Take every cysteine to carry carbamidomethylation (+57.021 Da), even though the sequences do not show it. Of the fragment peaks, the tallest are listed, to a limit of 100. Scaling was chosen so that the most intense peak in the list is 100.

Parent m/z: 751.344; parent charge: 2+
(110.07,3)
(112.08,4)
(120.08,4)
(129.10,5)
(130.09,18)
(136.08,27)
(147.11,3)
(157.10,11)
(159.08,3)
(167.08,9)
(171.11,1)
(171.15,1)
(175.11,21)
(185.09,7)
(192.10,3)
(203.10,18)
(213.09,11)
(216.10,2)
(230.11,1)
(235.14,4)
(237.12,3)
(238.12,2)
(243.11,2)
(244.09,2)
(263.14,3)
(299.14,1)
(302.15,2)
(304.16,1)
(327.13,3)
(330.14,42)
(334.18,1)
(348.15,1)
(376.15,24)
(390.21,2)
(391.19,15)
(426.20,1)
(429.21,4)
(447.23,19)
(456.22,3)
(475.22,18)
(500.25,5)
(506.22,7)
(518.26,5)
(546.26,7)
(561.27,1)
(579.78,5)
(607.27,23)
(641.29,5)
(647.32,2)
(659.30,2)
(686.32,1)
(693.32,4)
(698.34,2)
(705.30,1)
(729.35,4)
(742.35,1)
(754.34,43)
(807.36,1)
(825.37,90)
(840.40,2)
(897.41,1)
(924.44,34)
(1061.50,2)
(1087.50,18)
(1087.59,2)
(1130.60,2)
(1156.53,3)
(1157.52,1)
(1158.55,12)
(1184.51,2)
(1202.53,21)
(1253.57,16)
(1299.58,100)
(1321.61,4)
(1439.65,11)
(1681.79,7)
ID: TTPS[Formyl]YVAFTDSER
Estimated confidence: high
Mods: formylation on S4
Molecular formula: C65H96N16O25
Calculated monoisotopic mass: 1500.6733 Da
Share of listed intensity explained: 68%
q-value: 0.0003
Observed mass: 1500.673 Da
Explained peaks:
  120.08 Imm-F
  136.08 Imm-Y
  171.11 int(VA)
  175.11 a2
  185.09 b2-H2O
  203.10 b2
  213.09 int(PS[Formyl])
  235.14 int(YV-CO)
  263.14 int(YV)
  304.16 y2
  334.18 int(YVA)
  376.15 int(PS[Formyl]Y)
  391.19 y3
  475.22 int(PS[Formyl]YV)
  506.22 y4
  546.26 int(PS[Formyl]YVA)
  607.27 y5
  641.29 y11-H2O++
  659.30 b6-H2O
  754.34 y6
  807.36 y7-H2O
  825.37 y7
  924.44 y8
  1087.50 y9
  1184.51 y10-H2O
  1202.53 y10
  1299.58 y11

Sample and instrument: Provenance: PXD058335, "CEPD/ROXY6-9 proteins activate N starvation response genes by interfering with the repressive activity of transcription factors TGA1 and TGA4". The sample analysed here came from Arabidopsis thaliana. The digesting enzyme was trypsin. Mass spectrometer used: Q Exactive HF. Fragment m/z values are singly charged equivalents where a charge could be assigned, and as recorded otherwise.